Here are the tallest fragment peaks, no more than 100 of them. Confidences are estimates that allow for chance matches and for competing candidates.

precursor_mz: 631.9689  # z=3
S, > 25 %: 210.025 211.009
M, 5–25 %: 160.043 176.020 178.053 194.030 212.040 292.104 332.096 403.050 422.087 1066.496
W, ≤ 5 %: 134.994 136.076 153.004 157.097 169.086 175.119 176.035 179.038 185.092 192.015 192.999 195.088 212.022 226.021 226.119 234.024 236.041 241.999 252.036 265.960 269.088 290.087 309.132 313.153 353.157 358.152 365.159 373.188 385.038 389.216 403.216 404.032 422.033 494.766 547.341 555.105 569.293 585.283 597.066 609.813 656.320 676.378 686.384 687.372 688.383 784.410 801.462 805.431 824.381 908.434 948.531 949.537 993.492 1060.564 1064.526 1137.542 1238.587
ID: GHYLNATAGTCEEMIKR
Probability correct: 45%
Alternative assignments: GHYLNATAGTCEEMLKR (confidence 45%)
The sequence fits with Ile and with Leu.
Observed mass: 1892.885 Da
Annotation for the first candidate:
| m/z | ion |
|---|---|
| 136.076 | Imm-Y |
| 175.119 | y1 |
| 195.088 | b2 |
| 358.152 | b3 |
| 403.216 | y6(2+) |
| 547.341 | y4 |
| 585.283 | b5 |
| 656.320 | b6 |
| 676.378 | y5 |
| 805.431 | y6 |
| 908.434 | y7 |
| 1066.496 | y9 |
| 1137.542 | y10 |
| 1238.587 | y11 |

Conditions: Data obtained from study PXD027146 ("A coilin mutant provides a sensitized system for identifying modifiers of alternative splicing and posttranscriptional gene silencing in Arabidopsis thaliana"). Taxon: Arabidopsis thaliana. Immunoprecipitation-mass spectrometry was used to find proteins that interact with coilin in Arabidopsis. Transgenic seedlings expressing epitope-tagged coilin (coilin-FLAG, FLAG-coilin or coilin-mRed) were used as bait, with anti-FLAG or RFP-trap pull-downs. Experimental condition: strain: Col-0; material: seedlings; time: 2 weeks old. Proteolytic enzyme: trypsin. Instrument and fragmentation method: Q Exactive, HCD.